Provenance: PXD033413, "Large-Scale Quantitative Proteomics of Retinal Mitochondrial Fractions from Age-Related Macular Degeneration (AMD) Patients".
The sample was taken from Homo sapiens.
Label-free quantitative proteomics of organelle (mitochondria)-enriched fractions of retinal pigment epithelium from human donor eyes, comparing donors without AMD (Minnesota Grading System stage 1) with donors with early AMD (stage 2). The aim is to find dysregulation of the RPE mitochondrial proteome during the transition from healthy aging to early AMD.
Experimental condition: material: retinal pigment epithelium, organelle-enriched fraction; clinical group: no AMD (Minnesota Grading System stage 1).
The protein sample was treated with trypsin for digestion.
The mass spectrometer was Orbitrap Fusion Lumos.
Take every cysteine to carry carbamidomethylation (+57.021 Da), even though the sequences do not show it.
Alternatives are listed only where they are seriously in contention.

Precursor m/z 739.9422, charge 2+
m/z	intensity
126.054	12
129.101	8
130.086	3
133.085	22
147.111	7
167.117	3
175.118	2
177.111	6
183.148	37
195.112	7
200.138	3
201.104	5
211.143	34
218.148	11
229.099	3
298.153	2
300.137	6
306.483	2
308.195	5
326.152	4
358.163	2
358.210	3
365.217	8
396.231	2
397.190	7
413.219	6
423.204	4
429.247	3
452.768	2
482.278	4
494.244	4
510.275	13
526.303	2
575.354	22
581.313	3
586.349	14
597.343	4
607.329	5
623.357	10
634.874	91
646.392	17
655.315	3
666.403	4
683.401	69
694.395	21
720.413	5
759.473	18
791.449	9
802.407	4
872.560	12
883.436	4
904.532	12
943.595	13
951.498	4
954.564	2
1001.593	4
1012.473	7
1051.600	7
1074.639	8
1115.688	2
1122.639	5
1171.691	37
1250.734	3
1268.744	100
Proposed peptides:
* IPPPMAIIAPLFAK: 0.99
Modifications: none | Error: -2.2 ppm | Intensity explained: 82% | Bond coverage: 13 of 13 | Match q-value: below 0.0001 | Protein's organism: Homo sapiens
Marked peaks: 129.101 (y1-H2O); 130.086 (y1-NH3); 147.111 (y1); 167.117 (PP-CO internal); 183.148 (a2); 195.112 (PP internal); 200.138 (y2-H2O); 201.104 (PM-CO internal); 211.143 (b2); 218.148 (y2); 229.099 (PM internal); 300.137 (PMA internal); 308.195 (b3); 326.152 (PPM internal); 358.210 (PLF internal); 365.217 (y3); 397.190 (PPMA internal); 413.219 (PMAI internal); 423.204 (PPPM internal); 429.247 (APLF internal); 494.244 (PPPMA internal); 510.275 (PPMAI internal); 526.303 (PMAII internal); 575.354 (y5); 586.349 (y11++); 597.343 (PMAIIA internal); 607.329 (b6); 623.357 (PPMAII internal); 634.874 (y12++); 646.392 (y6); 683.401 (y13++); 720.413 (b7); 759.473 (y7); 872.560 (y8); 904.532 (b9); 943.595 (y9); 1001.593 (b10); 1074.639 (y10); 1171.691 (y11); 1268.744 (y12)